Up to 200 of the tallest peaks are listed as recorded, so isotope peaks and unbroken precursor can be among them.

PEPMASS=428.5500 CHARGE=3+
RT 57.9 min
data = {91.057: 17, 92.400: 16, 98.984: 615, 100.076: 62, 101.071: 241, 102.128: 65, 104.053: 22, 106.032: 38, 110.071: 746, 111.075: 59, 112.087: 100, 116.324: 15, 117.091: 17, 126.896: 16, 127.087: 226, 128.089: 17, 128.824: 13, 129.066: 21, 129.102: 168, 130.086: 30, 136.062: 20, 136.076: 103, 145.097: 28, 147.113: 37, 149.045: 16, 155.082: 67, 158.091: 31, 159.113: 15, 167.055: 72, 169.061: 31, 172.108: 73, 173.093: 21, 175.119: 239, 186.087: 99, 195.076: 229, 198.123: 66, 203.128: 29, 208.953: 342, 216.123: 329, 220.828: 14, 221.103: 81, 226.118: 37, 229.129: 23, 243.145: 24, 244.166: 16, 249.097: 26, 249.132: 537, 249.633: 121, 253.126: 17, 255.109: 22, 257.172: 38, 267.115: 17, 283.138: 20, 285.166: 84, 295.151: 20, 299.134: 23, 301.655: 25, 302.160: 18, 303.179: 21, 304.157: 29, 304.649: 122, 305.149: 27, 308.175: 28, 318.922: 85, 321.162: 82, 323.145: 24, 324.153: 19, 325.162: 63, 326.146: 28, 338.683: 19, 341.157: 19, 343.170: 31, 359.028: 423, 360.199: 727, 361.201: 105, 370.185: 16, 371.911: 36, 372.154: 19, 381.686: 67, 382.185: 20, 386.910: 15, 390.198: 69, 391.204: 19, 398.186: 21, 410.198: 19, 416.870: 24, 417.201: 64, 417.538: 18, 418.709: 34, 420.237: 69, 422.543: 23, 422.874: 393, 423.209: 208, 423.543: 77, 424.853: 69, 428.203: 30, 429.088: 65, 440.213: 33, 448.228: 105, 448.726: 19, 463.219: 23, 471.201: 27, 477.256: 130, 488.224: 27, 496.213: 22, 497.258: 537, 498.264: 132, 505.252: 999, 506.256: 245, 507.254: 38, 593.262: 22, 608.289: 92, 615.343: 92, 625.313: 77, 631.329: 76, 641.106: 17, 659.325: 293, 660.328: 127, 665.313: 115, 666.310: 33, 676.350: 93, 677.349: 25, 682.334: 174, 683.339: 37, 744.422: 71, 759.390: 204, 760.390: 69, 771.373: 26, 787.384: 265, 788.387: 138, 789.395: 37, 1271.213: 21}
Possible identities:
1) [+57.0215]-RAYGPGQHGQR	medium, 65%
Matched peaks:
175.119 y1
303.179 y2
360.199 y3
497.258 y4
249.132 y4^2
625.313 y5
682.334 y6
390.198 y7^2
418.709 y8^2
285.166 b2
448.228 b3
505.252 b4
253.126 b4^2
301.655 b5^2
659.325 b6
787.384 b7
158.091 y1-17
343.170 y3-17
608.289 y5-17
304.649 y5-17^2
665.313 y6-17
381.686 y7-17^2
410.198 y8-17^2
488.224 b4-17
321.162 b6-18^2
257.172 a2
420.237 a3
477.256 a4
631.329 a6
759.390 a7
422.543 prec-18^3
422.874 prec-17^3
127.087 internal GP-28
155.082 internal GP
186.087 internal GQ
283.138 internal PGQ
323.145 internal GQH
101.071 imm Q
110.071 imm H
112.087 imm R-17
136.076 imm Y
111.075 imm H iso1
128.089 internal GP-28 iso1
249.633 y4^2 iso1
302.160 b5^2 iso1
305.149 y5-17^2 iso1
361.201 y3 iso1
382.185 y7-17^2 iso1
423.209 prec-17^3 iso1
423.543 prec-17^3 iso2
498.264 y4 iso1
506.256 b4 iso1
660.328 b6 iso1
666.310 y6-17 iso1
683.339 y6 iso1
760.390 a7 iso1
788.387 b7 iso1
789.395 b7 iso2

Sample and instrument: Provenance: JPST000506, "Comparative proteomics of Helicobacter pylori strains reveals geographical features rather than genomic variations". Sample details: organism: Helicobacter pylori. The digesting enzyme was trypsin.